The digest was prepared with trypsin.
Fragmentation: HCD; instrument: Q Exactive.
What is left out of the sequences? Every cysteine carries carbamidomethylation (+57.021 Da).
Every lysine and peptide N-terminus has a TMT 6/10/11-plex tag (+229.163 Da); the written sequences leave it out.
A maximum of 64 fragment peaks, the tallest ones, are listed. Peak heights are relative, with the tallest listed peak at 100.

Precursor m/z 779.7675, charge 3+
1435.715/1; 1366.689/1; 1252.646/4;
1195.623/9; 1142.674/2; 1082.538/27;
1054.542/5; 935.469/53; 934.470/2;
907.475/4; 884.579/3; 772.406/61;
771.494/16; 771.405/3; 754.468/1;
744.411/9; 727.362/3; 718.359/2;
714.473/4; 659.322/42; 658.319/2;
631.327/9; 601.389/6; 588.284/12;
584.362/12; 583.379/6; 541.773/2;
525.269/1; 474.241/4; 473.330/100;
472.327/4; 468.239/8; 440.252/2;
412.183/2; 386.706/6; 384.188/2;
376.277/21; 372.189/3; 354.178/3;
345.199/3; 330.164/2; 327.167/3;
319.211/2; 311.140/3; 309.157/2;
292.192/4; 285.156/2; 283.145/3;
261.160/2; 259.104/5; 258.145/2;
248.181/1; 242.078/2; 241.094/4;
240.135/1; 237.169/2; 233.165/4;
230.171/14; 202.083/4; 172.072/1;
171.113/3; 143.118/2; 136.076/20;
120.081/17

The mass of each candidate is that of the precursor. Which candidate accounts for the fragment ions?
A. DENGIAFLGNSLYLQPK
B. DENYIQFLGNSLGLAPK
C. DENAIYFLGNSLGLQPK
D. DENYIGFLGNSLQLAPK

C - DENAIYFLGNSLGLQPK. Count of matched b and y ions: 8 for A, 8 for B, 18 for C and 6 for D.

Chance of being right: 99%
Matched peaks: y1 +K (376.28) | y2 +P (473.33) | y2^2 (237.17) | y3 +Q (601.39) | y4 +L (714.47) | y5 +G (771.49) | y6 +L (884.58) | y9 +GNS (1142.67) | b1 +D (345.20) | b2 +E (474.24) | b3 +N (588.28) | b4 +A (659.32) | b5 +I (772.41) | b6 +Y (935.47) | b7 +F (1082.54) | b8 +L (1195.62) | b9 +G (1252.65) | b10 +N (1366.69) | y3-H2O (583.38) | y3-NH3 (584.36) | y5-NH3 (754.47) | b11-H2O (1435.72) | a4 (631.33) | a5 (744.41) | a6 (907.48) | a7 (1054.54) | internal-LG-CO (143.12) | internal-LG (171.11) | internal-GN (172.07) | internal-NS (202.08) | internal-FL-CO (233.17) | internal-SLG-H2O (240.14) | internal-GNS-H2O (241.09) | internal-SLG (258.15) | internal-GNS (259.10) | internal-FL (261.16) | internal-YF-CO (283.15) | internal-LGN (285.16) | internal-YF (311.14) | internal-LGNS (372.19) | immonium F (120.08) | immonium Y (136.08) | tag ion (230.17)